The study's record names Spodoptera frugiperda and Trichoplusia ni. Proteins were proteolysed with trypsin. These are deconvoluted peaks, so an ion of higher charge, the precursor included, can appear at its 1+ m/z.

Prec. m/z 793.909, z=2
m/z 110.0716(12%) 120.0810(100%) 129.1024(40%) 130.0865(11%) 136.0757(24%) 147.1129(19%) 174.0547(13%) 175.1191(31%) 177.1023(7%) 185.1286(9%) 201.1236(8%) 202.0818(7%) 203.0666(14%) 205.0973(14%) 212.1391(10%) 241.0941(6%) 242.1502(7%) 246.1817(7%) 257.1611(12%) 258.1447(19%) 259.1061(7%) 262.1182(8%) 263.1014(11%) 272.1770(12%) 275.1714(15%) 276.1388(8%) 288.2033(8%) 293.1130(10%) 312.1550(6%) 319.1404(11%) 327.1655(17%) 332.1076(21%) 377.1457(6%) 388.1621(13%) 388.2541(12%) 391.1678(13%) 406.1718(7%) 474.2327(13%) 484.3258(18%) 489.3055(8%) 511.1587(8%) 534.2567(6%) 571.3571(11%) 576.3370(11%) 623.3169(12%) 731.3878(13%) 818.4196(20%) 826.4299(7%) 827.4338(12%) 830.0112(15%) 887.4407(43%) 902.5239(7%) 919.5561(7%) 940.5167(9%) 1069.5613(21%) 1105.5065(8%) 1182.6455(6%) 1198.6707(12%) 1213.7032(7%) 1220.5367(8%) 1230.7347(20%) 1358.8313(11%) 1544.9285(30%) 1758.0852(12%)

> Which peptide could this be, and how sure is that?
* FGNSIELSYSTIQK 99%

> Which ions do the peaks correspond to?
147.1129 (y1), 275.1714 (y2), 388.2541 (y3), 489.3055 (y4), 576.3370 (y5), 826.4299 (y7), 205.0973 (b2), 319.1404 (b3), 406.1718 (b4), 129.1024 (y1-18), 130.0865 (y1-17), 257.1611 (y2-18), 258.1447 (y2-17), 388.1621 (b4-18), 177.1023 (a2), 241.0941 (int GNS-18), 259.1061 (int GNS), 120.0810 (Imm-F), 136.0757 (Imm-Y)

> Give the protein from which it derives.
Anaphase-promoting complex subunit 4 (LOC118263244, A0A9R0EB46, Spodoptera frugiperda), residues 335 to 348; the same sequence is also encoded elsewhere (other genes: 2).

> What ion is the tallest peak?
m/z 120.0810 is assigned as Imm-F, that is, the immonium ion of phenylalanine.

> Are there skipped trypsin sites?
None were missed.